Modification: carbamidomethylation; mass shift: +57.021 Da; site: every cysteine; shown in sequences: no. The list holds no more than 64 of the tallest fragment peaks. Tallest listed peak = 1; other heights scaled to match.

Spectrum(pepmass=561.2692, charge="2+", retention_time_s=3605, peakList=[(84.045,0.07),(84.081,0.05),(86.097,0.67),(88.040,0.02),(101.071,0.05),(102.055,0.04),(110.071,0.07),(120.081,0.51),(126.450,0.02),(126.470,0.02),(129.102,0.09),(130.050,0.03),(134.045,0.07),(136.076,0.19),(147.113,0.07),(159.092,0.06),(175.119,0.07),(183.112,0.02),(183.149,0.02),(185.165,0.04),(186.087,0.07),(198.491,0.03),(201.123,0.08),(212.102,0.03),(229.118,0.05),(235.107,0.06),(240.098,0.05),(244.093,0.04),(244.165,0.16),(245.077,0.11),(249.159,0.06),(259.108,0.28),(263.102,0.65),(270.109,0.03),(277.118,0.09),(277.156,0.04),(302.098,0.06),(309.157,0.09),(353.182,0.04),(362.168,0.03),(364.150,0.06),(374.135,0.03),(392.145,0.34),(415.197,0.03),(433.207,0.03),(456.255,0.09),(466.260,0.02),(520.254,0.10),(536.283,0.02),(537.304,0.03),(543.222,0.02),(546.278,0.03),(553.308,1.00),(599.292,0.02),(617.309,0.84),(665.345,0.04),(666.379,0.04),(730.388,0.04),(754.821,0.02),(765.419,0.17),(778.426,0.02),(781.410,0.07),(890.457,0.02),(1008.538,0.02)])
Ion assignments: [(86.097, "L/I immonium"), (88.040, "D immonium"), (102.055, "a1"), (120.081, "F immonium"), (130.050, "b1"), (175.119, "y1"), (201.123, "DI-CO internal"), (229.118, "DI internal"), (235.107, "FD-CO internal"), (259.108, "b2-H2O"), (263.102, "FD internal"), (277.118, "b2"), (277.156, "y5-CH4SO++"), (309.157, "y5++"), (364.150, "a3"), (374.135, "b3-H2O"), (392.145, "b3"), (456.255, "y4-CH4SO"), (520.254, "y4"), (553.308, "y5-CH4SO"), (599.292, "y5-H2O"), (617.309, "y5"), (730.388, "y6")]
Suggested sequence: [Acetyl]-SFDIPPTM[Oxidation]R (99%)
Elemental formula: C49H76N12O16S; Calculated monoisotopic mass: 1120.5223 Da; Error: +1.4 ppm; Share of listed intensity explained: 71%; Bond coverage: 6 of 8; From protein: Enoyl reductase (ER) domain-containing protein (SMACR_05628, A0A8S8ZIR0); Order taken from the database: P6-M8

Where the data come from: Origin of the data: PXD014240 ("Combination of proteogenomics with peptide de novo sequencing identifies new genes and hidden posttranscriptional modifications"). Organism of origin: Sordaria macrospora. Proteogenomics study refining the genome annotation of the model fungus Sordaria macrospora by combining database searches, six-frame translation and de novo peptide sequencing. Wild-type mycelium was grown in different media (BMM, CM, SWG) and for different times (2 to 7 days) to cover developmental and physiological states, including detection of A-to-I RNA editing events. Conditions of this sample: strain: R19027 (wild type); genotype: wild type; genome: PRJNA391581; material: mycelium; time: 7 days; medium: BMM liquid medium; method: trypsin digestion, pH 8. Protease: trypsin.